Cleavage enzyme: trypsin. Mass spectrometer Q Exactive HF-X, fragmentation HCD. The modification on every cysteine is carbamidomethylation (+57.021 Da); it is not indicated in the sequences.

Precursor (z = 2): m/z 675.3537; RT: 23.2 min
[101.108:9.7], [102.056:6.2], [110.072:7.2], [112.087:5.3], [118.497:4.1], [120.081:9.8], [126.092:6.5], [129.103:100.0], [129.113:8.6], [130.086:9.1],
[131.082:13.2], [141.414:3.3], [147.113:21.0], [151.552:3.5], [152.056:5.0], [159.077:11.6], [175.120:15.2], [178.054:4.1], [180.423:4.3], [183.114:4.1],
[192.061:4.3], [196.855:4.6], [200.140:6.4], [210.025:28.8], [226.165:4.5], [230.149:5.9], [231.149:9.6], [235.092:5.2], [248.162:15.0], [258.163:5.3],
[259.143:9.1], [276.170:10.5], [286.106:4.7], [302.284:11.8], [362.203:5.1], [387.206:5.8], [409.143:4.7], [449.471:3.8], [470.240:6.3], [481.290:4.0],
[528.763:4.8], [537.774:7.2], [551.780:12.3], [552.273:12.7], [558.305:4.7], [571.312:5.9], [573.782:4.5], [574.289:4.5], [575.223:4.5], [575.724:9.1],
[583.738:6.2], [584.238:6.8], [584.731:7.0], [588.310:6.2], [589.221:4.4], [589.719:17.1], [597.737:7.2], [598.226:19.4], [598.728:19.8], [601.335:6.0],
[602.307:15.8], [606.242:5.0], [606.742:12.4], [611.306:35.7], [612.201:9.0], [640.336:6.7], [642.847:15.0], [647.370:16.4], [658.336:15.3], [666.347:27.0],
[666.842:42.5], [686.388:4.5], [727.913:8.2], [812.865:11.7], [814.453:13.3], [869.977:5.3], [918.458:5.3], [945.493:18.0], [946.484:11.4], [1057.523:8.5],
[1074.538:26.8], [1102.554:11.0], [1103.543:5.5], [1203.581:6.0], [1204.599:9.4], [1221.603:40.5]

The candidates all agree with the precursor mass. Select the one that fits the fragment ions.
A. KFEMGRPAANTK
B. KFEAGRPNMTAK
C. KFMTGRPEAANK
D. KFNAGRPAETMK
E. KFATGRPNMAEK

Chosen: A (KFEMGRPAANTK). Matches (b and y ions) = 15 for A, 9 for B, 8 for C, 8 for D and 8 for E.

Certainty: 0.99
Fragment assignments: 147.113 (y1 +K) | 248.162 (y2 +T) | 362.203 (y3 +N) | 601.335 (y6 +PAA) | 814.453 (y8 +GR) | 945.493 (y9 +M) | 1074.538 (y10 +E) | 537.774 (y10 2+) | 1221.603 (y11 +F) | 611.306 (y11 2+) | 276.170 (b2 +KF) | 1102.554 (b10) | 551.780 (b10 2+) | 1203.581 (b11 +T) | 602.307 (b11 2+) | 129.103 (y1-H2O) | 130.086 (y1-NH3) | 230.149 (y2-H2O) | 528.763 (y10-H2O 2+) | 258.163 (b2-H2O) | 259.143 (b2-NH3) | 387.206 (b3-H2O) | 101.108 (a1) | 666.347 (precursor-H2O 2+) | 666.842 (precursor-NH3 2+) | 102.056 (imm. E) | 112.087 (imm. R-NH3) | 120.081 (imm. F) | 129.113 (imm. R)